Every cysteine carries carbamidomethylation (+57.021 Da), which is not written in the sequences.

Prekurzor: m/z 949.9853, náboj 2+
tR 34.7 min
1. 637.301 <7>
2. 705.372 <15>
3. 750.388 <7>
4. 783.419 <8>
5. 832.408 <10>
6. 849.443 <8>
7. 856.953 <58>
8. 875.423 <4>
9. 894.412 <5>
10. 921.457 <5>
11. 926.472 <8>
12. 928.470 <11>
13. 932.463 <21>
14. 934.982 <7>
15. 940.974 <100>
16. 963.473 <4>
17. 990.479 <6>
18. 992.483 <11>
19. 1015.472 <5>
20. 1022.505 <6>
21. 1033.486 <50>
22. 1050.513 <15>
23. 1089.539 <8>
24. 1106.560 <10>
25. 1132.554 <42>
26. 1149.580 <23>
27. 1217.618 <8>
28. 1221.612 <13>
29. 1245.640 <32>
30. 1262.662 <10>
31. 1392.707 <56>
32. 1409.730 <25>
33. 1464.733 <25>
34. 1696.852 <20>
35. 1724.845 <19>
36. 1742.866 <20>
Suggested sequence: GEFGVFLVSNGSNRPYR (confidence 99%)
Modifications: none
Elemental formula: C85H127N25O25
Calculated mass: 1897.9435 Da
Mass error: +6.6 ppm
Matched intensity: 80%
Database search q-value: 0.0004
Observed mass: 1897.956 Da
Order not shown by the fragments: G4-V5, G11-S12, N13-R14, P15-Y16
Fragment assignments:
b6	637.301
y5	705.372
b7	750.388
y14(2+)	783.419
y7-17	832.408
b8	849.443
y15(2+)	856.953
y16(2+)	921.457
precursor-18(2+)	940.974
y8	963.473
b10-17	1033.486
b10	1050.513
b11-18	1089.539
y10-17	1132.554
y10	1149.580
y11-17	1245.640
y11	1262.662
y12-17	1392.707
y12	1409.730
b14	1464.733
a16	1696.852
b16	1724.845

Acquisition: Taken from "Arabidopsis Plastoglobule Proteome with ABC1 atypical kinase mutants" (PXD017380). Taxon: Arabidopsis thaliana. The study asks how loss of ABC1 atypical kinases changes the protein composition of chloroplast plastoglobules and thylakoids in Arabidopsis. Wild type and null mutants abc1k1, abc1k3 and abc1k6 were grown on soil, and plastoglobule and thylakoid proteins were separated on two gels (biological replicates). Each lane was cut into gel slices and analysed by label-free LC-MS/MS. Sample conditions: strain: Col-0; time: 2.5 weeks growth; medium: soil, 16 hour photoperiod. Protein cleavage by trypsin. MS used: Q Exactive.